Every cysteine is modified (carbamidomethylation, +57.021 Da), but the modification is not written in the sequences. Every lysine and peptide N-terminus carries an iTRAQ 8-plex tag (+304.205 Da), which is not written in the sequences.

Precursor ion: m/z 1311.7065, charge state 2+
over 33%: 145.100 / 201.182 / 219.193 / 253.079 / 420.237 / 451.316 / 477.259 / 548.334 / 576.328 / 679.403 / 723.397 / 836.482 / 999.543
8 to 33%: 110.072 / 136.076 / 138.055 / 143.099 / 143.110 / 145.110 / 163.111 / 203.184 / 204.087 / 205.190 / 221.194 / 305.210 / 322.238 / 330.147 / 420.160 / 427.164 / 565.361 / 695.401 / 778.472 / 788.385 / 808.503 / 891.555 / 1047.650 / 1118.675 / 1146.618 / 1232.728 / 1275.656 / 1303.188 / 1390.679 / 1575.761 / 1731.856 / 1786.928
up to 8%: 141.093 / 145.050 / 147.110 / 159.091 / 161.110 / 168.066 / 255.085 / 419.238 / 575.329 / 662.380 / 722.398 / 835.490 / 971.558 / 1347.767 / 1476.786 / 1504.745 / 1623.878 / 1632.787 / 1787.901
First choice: DGVFIYFEDNAGVIVNNK
Reliability: almost certain
Elemental formula: C106[13C]14H184N28[15N]2O35; Monoisotopic mass: 2621.3951 Da; Error: +1.3 ppm; Cleavages seen: 17 of 17; Organism: Penaeus vannamei; Precursor neutral mass: 2621.398 Da
Annotation:
  420.237 b1
  723.397 b4
  576.328 b3
  836.482 b5
  679.403 y3
  451.316 y1
  548.334 a3
  477.259 b2
  999.543 b6
  778.472 y4
  565.361 y2
  305.210 cleaved tag
  891.555 y5
  695.401 a4
  1047.650 y7
  1390.679 b9
  1146.618 b7
  1232.728 y9
  136.076 imm. Y
  1275.656 b8
  1118.675 y8
  1786.928 y13
  1575.761 b11
  1303.188 p-NH3++
  1731.856 b13
  662.380 y3-NH3
  1623.878 y12
  1504.745 b10
  1476.786 y11
  1632.787 b12
  1347.767 y10

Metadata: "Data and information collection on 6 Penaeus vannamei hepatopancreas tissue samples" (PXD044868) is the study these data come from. The biological material was derived from Penaeus vannamei. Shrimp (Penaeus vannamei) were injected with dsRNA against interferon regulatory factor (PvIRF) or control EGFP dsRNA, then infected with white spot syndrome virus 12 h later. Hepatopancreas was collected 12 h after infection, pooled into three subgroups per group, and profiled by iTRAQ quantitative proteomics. Sample details: material: hepatopancreas; treatment: white spot syndrome virus infection; time: 12 h post infection. The proteins underwent trypsin digestion. The data come from Q Exactive HF.